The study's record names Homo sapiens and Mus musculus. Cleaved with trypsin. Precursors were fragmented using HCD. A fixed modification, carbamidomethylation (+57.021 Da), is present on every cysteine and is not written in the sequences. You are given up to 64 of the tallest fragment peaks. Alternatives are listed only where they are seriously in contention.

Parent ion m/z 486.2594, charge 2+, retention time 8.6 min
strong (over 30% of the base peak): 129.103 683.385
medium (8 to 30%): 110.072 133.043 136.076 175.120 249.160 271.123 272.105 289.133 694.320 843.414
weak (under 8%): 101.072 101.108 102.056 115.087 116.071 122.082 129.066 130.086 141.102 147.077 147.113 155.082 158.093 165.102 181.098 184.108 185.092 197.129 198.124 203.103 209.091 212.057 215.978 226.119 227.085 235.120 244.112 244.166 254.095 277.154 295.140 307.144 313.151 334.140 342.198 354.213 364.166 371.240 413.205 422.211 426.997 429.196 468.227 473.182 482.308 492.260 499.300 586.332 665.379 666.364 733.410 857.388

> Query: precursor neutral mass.
It is 970.504 Da, since (m/z − 1.00728) × 2 gives that value.

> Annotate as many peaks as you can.
101.072 -> imm Q, 101.108 -> a1, 133.043 -> imm C(cam), 158.093 -> y1-NH3, 175.120 -> y1, 185.092 -> int PS, 197.129 -> int PV, 198.124 -> int QP-CO, 226.119 -> int QP, 271.123 -> b2-H2O, 272.105 -> b2-NH3, 289.133 -> b2, 295.140 -> int PSQ-H2O, 313.151 -> int PSQ, 342.198 -> y6(2+), 354.213 -> y3-NH3, 371.240 -> y3, 413.205 -> y7-H2O(2+), 422.211 -> y7(2+), 473.182 -> int CPSQ, 499.300 -> y4, 586.332 -> y5, 665.379 -> y6-H2O, 666.364 -> y6-NH3, 683.385 -> y6, 843.414 -> y7

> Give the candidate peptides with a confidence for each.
{"KCPSQPVR": 0.99}